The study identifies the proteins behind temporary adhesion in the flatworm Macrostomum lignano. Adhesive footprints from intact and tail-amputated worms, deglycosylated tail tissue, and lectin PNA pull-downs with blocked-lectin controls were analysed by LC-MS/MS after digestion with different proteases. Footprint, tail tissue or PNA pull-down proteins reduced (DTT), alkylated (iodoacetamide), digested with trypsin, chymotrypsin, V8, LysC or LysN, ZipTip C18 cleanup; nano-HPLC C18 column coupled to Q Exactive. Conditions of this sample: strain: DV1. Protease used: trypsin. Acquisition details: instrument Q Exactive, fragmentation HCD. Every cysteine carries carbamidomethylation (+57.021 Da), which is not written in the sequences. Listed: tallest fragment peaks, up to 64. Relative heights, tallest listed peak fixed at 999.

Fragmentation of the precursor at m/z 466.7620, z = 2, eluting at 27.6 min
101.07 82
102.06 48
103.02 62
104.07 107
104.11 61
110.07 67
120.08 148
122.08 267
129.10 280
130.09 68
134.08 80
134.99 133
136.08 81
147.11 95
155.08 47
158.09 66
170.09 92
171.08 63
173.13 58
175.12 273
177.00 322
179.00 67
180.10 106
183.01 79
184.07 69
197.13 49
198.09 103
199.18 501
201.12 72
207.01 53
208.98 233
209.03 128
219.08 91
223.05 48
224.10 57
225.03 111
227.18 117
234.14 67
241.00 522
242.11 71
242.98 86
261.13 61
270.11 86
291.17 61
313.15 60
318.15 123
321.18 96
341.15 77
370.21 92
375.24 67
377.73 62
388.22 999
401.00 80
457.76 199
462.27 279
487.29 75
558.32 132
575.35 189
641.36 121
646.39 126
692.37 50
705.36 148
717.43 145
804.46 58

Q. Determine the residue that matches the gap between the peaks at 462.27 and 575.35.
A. The step is 113.08; leucine or isoleucine (L/I) has residue mass 113.08 and matches it.

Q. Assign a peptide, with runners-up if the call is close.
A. QSAALSLSR
Chance of being right: 99%

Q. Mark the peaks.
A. 101.07 a1+ | 158.09 y1-NH3+ | 175.12 y1+ | 198.09 b2-H2O+ | 270.11 b3-NH3+ | 341.15 b4-NH3+ | 375.24 y3+ | 457.76 p-H2O++ | 462.27 y4+ | 558.32 y5-NH3+ | 575.35 y5+ | 646.39 y6+ | 717.43 y7+ | 804.46 y8+

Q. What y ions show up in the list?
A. y1, y3, y4, y5, y6, y7 and y8.

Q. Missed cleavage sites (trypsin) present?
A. None.

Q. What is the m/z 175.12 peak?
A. That's y1+ at m/z 175.12, in other words the last residue (R), charge 1+.